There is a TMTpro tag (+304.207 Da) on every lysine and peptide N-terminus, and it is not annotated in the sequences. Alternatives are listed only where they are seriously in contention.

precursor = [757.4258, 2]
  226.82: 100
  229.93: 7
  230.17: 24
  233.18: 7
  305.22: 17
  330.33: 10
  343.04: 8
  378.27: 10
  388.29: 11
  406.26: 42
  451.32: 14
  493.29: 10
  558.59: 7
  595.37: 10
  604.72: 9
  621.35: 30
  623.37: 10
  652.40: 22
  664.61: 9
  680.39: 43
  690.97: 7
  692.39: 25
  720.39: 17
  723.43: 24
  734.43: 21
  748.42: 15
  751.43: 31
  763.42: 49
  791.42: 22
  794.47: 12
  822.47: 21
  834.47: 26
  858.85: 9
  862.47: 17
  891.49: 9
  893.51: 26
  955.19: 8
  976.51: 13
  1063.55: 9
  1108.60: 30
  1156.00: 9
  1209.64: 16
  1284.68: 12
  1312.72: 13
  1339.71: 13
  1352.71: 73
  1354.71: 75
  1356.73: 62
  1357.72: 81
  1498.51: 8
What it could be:
1) TSQAAAGGS(fo)K	fair, 70%
2) none of these	speculative, 30%
Measured neutral mass: 1512.837 Da
Assignments:
b5 763.42
y4 680.39
b1 406.26
y5 751.43
b3 621.35
y9 1108.60
b6 834.47
y7 893.51
b4 692.39
y6 822.47
tag ion 305.22
p-H2O(2+) 748.42
y1 451.32
y3 623.37
b2 493.29
a1 378.27
b7 891.49
b9 1063.55

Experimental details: The enzyme used for digestion was trypsin. The instrument was Orbitrap Fusion Lumos.